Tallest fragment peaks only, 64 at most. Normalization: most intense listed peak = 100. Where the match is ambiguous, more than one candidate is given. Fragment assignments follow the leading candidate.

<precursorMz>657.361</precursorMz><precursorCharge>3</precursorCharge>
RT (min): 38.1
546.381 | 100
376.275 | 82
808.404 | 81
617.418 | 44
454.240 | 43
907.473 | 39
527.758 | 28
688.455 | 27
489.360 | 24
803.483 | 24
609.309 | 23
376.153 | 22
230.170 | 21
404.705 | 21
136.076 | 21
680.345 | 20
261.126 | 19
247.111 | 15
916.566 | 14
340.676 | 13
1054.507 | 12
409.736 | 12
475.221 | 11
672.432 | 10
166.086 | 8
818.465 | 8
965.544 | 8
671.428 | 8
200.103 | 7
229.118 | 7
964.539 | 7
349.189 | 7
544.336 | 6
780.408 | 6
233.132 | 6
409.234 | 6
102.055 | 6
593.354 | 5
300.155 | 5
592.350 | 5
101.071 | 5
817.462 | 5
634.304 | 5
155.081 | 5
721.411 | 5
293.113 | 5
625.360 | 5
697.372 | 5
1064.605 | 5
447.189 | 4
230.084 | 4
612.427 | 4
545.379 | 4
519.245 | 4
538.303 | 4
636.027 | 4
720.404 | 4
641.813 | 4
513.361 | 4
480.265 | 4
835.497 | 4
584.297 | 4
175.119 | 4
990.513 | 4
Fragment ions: y1 +K[TMT6plex] = 376.275; y2 +I = 489.360; y3 +G = 546.381; y4 +A = 617.418; y5 +A = 688.455; y6 +D = 803.483; y7 +L = 916.566; b2 +[TMT6plex]-SY = 480.265; b3 +E = 609.309; b4 +A = 680.345; b5 +Q = 808.404; b6 +V = 907.473; b7 +M[Oxidation] = 1054.507; y5-NH3 = 671.428; b7-CH4SO = 990.513; a5 = 780.408; precursor-CH4SO+++ = 636.027; int AQ = 200.103; int LD = 229.118; int M[Oxidation]L-CO = 233.132; int VM[Oxidation] = 247.111; int M[Oxidation]L = 261.126; int YE = 293.113; int LDA = 300.155; int M[Oxidation]LD = 376.153; int M[Oxidation]LDA = 447.189; int VM[Oxidation]LD = 475.221; imm. Q = 101.071; imm. E = 102.055; imm. Y = 136.076; cleaved tag = 230.170
Top hit: [TMT6plex]-SYEAQVM[Oxidation]LDAAGIK[TMT6plex], probability 99%
Formula: C81[13C]8H146N18[15N]2O27S
Bonds covered: 12 of 13
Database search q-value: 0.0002

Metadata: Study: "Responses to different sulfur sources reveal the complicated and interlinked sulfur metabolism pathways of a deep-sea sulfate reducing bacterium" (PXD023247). The specimen is from Oceanidesulfovibrio marinus. Experimental condition: run type: fraction series; strain: CS1; material: cells. Digestion protease: trypsin. These are HCD spectra acquired on Q Exactive Plus.